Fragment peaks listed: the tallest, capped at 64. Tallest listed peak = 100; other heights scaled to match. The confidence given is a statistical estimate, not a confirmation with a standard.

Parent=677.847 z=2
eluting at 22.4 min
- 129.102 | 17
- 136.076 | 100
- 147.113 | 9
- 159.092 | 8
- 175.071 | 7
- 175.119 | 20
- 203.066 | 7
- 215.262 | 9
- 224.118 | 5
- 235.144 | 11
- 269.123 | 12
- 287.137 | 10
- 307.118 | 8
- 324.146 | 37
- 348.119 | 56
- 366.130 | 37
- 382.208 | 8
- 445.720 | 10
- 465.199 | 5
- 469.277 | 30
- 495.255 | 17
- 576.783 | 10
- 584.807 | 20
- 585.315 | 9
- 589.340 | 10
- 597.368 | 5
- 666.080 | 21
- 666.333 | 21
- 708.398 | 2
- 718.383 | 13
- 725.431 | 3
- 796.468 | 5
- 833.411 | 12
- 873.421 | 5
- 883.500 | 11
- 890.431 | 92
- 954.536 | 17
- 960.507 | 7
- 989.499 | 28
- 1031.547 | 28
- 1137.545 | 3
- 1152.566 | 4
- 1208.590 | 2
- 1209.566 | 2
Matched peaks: 129.102 is y1-H2O; 147.113 is y1; 159.092 is W immonium; 324.146 is b2; 584.807 is y10 2+; 960.507 is y8; 1031.547 is y9; 1137.545 is b9; 1208.590 is b10
Likeliest peptide: WHALSREEQAK [near certain, 98%]
PTMs: none
Molecular formula: C59H91N19O18
Theoretical neutral mass: 1353.6789 Da
Explained intensity: 17%
Cleavages seen: 5 of 10
Measured neutral mass: 1353.679 Da
Order not fixed by the main ion series: L4-Q9

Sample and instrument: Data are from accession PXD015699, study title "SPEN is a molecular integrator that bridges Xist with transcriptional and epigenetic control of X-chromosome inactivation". Sample organism: Mus musculus. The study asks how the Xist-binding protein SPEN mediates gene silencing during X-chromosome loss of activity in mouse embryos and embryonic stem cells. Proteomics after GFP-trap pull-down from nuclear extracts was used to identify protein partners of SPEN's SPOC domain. Recorded for this sample: material: nuclear extract; extract: GFP-trap immunoprecipitate. Digestion of the proteins employed trypsin. Recorded with HCD fragmentation (instrument: Q Exactive HF-X).